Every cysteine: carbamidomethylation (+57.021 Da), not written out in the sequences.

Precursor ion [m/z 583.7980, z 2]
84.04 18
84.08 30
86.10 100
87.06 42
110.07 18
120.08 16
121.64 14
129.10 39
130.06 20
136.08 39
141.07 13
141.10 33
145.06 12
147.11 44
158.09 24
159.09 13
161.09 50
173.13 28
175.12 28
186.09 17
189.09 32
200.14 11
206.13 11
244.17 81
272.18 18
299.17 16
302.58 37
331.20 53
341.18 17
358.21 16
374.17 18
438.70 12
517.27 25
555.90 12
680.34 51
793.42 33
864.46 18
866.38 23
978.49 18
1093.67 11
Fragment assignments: 147.11 = y1+; 244.17 = y2+; 331.20 = y3+; 517.27 = y4+; 680.34 = y5+; 793.42 = y6+; 864.46 = y7+; 189.09 = b2+; 374.17 = b4+; 129.10 = y1-H2O+; 161.09 = a2+; 158.09 = int NA-CO; 186.09 = int NA; 299.17 = int NAI; 84.08 = immonium K-NH3; 86.10 = immonium L/I; 87.06 = immonium N; 136.08 = immonium Y; 159.09 = immonium W
Proposed peptides:
1. TSNAIYWSPK [0.99]
Precursor error: +4.0 ppm; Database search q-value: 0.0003; From protein: Eukaryotic translation initiation factor 3 subunit B (PRT1, A0A1L9UT52); Residues: 517-526; Taxon: Aspergillus brasiliensis; Measured neutral mass: 1165.581 Da; Order taken from the database: T1-S2

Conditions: Source organism: Aspergillus brasiliensis CBS 101740. Sample conditions: strain: CBS 101740; material: conidia; treatment: untreated control; dose: 0 J/cm2. The protease used was trypsin. The data come from Q Exactive HF.